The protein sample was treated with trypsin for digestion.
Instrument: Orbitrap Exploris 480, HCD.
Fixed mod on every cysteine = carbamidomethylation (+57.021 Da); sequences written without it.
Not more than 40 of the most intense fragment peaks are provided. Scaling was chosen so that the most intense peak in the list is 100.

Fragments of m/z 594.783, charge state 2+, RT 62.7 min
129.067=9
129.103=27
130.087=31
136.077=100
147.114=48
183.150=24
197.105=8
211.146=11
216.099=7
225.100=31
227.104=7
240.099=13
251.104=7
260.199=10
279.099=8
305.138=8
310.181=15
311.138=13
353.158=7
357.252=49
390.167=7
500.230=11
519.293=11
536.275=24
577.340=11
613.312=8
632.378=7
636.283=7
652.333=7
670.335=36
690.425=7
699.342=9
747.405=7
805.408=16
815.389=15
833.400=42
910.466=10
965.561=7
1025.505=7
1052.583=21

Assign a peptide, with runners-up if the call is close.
{"YDYDIVSGTR": 0.99}

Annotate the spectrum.
136.077 → immonium Y
251.104 → a2
279.099 → b2
519.293 → y5
632.378 → y6
747.405 → y7
910.466 → y8
1025.505 → y9
Looks chimeric with: HSQFIGYPIK [z=2] - y1 147.114, b2 225.100, y2 260.199, b3 353.158, y3 357.252, b4 500.230, y5 577.340, b5 613.312, b6 670.335, y6 690.425, b7 833.400, y9 1052.583